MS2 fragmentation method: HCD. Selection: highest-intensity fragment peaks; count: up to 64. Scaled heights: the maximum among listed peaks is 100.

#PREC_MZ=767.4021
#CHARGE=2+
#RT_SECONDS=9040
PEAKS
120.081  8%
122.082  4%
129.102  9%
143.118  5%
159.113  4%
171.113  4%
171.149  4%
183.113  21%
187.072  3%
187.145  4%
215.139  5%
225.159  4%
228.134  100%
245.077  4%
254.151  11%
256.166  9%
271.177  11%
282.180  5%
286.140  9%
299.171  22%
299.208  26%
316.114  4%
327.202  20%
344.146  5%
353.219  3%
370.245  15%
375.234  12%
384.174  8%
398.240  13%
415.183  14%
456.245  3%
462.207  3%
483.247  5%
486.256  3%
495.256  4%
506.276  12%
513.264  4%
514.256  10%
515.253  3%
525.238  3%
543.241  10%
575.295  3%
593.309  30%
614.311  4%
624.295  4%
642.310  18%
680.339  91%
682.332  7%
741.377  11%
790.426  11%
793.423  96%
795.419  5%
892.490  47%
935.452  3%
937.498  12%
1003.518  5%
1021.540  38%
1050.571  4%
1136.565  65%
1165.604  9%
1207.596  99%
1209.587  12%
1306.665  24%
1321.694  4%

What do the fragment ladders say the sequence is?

Precursor m/z 767.4021, charge 2+, neutral mass 1532.790 Da.

In the y series, reading runs from the C-terminus and begins at water plus a proton (19.018):
y ion 375.234: +356.216 = a gap (residues unknown)
y ion 506.276: +131.042 = M
y ion 593.309: +87.033 = S
y ion 680.339: +87.030 = S
y ion 793.423: +113.084 = L/I
y ion 892.490: +99.067 = V
y ion 1021.540: +129.050 = E
y ion 1136.565: +115.025 = D
y ion 1207.596: +71.031 = A
y ion 1306.665: +99.069 = V
From the final y ion to the full peptide (MH+): 227.13 = possibly A + R, or L/I + N, or Q + V (order not shown)

b series from the N-terminal end, starting value H+ (1.007):
b ion 228.134: +227.127 = possibly A + R, or L/I + N, or Q + V (order not shown)
b ion 327.202: +99.068 = V
b ion 398.240: +71.038 = A
b ion 513.264: +115.024 = D
b ion 642.310: +129.046 = E
b ion 741.377: +99.067 = V

So far the sequence reads [gap 227.127]VADEVLSSM[gap 356.216], with masses in place of the unread parts. Read L as L or I.

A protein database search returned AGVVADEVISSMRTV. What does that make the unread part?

227.127 Da is AGV, whose residues add up to 227.127.
356.216 Da is RTV, whose residues add up to 356.217.
Peptide mass: 1532.787 Da (calculated).

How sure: 0.99
Assignments: 375.234 [y3]; 506.276 [y4]; 593.309 [y5]; 680.339 [y6]; 793.423 [y7]; 892.490 [y8]; 1021.540 [y9]; 1136.565 [y10]; 1207.596 [y11]; 1306.665 [y12]; 228.134 [b3]; 327.202 [b4]; 398.240 [b5]; 513.264 [b6]; 642.310 [b7]; 741.377 [b8]; 575.295 [y5-H2O]; 1003.518 [y9-H2O]; 495.256 [b6-H2O]; 624.295 [b7-H2O]; 299.208 [a4]; 370.245 [a5]; 614.311 [a7]; 143.118 [internal VA-CO]; 171.113 [internal VA]; 187.072 [internal AD]; 245.077 [internal DE]; 256.166 [internal GVV]; 286.140 [internal VAD]; 316.114 [internal ADE]; 344.146 [internal DEV]; 415.183 [internal VADE]